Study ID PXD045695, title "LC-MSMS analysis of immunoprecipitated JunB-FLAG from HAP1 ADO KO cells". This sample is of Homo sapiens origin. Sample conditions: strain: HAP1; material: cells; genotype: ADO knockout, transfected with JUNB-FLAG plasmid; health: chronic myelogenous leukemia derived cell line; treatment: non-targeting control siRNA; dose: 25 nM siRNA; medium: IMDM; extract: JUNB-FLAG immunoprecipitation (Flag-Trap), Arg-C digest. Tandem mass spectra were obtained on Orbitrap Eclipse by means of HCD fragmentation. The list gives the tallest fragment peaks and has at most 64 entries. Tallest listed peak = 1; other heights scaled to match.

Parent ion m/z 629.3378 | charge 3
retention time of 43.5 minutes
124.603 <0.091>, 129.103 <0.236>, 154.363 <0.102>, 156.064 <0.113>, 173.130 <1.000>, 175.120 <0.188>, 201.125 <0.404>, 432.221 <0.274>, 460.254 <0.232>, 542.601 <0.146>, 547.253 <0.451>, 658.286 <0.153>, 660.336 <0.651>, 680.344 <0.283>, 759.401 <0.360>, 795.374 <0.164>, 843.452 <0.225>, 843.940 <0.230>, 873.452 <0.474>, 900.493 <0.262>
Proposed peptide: SLLSQKENINVLDQER (99%)
Chemical formula: C79H136N24O29 | Theoretical neutral mass: 1884.9905 Da | Matched intensity: 71% | Backbone bonds with an ion: 8 of 15 | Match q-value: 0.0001 | Source protein: Serine/threonine-protein phosphatase 6 regulatory ankyrin repeat subunit C (ANKRD52, Q8NB46) | Residues: 26-41 | Neutral mass: 1884.992 Da
Assignments: 173.130 -> a2 | 175.120 -> y1 | 201.125 -> b2 | 432.221 -> y3 | 547.253 -> y4 | 660.336 -> y5 | 759.401 -> y6 | 843.452 -> y14++ | 873.452 -> y7 | 900.493 -> b8